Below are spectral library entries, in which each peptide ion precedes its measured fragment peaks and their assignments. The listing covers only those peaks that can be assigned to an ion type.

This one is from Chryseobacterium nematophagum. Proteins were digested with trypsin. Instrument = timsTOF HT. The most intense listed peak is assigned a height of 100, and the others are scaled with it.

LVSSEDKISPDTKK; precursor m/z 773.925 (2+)
458.774	18	y8++
474.254	6	y4-NH3
588.334	67	y5
631.287	9	b6
659.328	15	y12-NH3++
667.851	100	y12++
675.363	18	y6
759.373	9	b7
764.917	13	prec-H2O++
765.418	38	prec-NH3++
788.458	22	y7
872.459	10	b8
916.531	11	y8
917.530	12	y8 isotope
942.477	11	b9-NH3
959.517	8	b9
1031.583	22	y9
1171.589	9	b11
1247.639	8	y11
1400.723	6	b13
Match probability: 0.99